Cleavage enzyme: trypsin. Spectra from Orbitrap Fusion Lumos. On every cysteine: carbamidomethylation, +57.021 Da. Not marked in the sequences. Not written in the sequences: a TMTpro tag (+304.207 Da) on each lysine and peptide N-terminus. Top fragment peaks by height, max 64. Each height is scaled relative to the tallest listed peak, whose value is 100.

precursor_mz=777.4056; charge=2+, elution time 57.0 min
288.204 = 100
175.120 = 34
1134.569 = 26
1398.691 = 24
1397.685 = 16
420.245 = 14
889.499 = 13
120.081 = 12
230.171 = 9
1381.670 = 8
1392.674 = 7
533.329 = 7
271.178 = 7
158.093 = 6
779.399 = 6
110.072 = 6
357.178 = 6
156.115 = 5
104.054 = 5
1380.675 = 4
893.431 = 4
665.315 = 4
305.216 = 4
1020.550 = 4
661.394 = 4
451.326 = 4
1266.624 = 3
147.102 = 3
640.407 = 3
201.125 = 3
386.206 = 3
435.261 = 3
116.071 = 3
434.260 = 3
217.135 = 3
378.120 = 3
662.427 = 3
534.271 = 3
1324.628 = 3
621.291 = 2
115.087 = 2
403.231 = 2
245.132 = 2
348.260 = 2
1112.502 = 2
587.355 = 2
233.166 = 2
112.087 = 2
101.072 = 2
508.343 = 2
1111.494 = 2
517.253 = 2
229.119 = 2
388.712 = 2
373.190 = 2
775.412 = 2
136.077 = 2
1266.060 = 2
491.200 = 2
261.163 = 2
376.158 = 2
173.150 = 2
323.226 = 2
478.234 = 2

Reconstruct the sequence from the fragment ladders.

The neutral mass calculated from the precursor m/z 777.4056 and charge 2+ is 1552.797 Da.

y series, read from the C-terminus, beginning at water plus a proton (19.018):
y1 175.120: +156.102 = R
y2 288.204: +113.084 = L/I
y3 403.231: +115.027 = D
y4 534.271: +131.040 = M
y5 665.315: +131.044 = M
y7 893.431: +228.116 = possibly D + L/I, or E + V (order not shown)
y9 1134.569: +241.138 = possibly L/I + Q (order not shown)
Difference between MH+ and the last y ion: 419.23 = D with the terminal +304.21

Starting from a proton (1.007), the b series reads from the N-terminus:
b1 420.245: +419.238 = D with the terminal +304.21
b2 533.329: +113.084 = L/I
b3 661.394: +128.065 = Q
b5 889.499: +228.105 = possibly D + L/I, or E + V, or M + P, or N + N (order not shown)
b6 1020.550: +131.051 = M
b8 1266.624: +246.074 = possibly D + M (order not shown)
Spacing between the final b ion and MH+ minus water: 269.17 = possibly L/I + R (order not shown)

Combined: DLQ[gap 228.105]MMDLR. These steps give only the mass of each gap. Each L may be isoleucine.

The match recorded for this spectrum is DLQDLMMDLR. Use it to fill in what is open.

DL accounts for the 228.105 gap (calc. 228.111).
Peptide mass: 1552.791 Da (calculated).

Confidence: 0.99
Annotation: 101.072 immonium Q, 104.054 immonium M, 112.087 immonium R-17, 158.093 y(1)-17, 175.120 y(1), 201.125 int. DL-28, 229.119 int. DL, 245.132 int. LM, 271.178 y(2)-17, 288.204 y(2), 305.216 tag ion, 357.178 int. LQD, 378.120 int. MMD, 386.206 y(3)-17, 403.231 y(3), 420.245 b(1), 491.200 int. DLMM, 517.253 y(4)-17, 533.329 b(2), 534.271 y(4), 661.394 b(3), 665.315 y(5), 889.499 b(5), 893.431 y(7), 1020.550 b(6), 1134.569 y(9), 1266.624 b(8)